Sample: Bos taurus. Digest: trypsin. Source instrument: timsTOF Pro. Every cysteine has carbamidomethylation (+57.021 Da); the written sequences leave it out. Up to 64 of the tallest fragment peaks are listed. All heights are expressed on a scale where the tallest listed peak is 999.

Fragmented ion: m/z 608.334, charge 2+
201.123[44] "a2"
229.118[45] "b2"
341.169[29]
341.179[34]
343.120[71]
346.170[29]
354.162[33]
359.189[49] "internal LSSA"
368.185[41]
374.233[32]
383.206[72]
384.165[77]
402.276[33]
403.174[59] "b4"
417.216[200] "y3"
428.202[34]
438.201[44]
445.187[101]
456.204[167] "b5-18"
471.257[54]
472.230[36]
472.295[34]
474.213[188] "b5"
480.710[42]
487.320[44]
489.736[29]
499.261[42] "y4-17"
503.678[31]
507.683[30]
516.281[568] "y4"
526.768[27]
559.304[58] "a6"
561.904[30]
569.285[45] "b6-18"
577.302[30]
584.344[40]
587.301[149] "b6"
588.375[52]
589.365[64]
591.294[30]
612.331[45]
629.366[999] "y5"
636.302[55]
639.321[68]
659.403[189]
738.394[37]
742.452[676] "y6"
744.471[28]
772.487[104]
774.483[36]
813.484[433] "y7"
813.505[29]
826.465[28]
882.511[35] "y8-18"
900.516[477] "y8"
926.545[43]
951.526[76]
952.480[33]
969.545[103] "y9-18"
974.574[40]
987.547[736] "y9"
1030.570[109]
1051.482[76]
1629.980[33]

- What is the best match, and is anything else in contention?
  1. DLSSALIVNQR, probability 99%

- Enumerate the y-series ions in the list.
  y3, y4, y5, y6, y7, y8 and y9.

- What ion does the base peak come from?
  The m/z 629.366 peak is y5, meaning the last 5 residues (IVNQR), charge 1+.

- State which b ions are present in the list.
  b2, b4, b5 and b6.